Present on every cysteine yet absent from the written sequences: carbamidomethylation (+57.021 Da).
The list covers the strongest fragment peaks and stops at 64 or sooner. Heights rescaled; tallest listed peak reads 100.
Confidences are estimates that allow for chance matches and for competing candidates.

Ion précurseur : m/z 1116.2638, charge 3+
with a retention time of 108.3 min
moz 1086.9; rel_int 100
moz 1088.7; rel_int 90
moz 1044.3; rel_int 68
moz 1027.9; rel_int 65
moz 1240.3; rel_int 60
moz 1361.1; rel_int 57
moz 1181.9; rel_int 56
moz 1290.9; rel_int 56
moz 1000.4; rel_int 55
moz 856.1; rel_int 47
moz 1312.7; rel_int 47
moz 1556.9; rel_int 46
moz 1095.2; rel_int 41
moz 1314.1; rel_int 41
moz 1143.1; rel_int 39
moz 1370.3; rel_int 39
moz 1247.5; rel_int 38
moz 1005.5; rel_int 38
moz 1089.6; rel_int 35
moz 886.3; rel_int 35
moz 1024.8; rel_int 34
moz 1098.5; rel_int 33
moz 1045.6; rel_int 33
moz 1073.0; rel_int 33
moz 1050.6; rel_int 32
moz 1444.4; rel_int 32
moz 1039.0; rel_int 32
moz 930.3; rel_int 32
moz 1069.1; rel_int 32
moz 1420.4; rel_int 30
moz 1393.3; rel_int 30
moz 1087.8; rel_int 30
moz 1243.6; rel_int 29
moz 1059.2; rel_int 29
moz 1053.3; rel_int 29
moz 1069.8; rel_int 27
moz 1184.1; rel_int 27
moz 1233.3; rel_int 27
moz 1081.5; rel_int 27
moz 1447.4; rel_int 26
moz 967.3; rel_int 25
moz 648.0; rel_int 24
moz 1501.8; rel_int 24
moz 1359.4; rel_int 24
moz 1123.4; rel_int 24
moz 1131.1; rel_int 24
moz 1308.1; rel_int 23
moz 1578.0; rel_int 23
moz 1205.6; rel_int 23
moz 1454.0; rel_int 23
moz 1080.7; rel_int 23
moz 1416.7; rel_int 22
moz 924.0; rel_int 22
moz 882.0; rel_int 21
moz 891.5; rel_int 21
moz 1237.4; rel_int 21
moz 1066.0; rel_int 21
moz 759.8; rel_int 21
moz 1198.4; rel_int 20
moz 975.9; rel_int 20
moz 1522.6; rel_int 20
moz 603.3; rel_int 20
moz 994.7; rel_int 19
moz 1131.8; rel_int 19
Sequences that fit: unknown

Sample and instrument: Protease used: trypsin. Spectra were acquired by CID fragmentation. The fragment scans are low resolution (about ±0.5 m/z).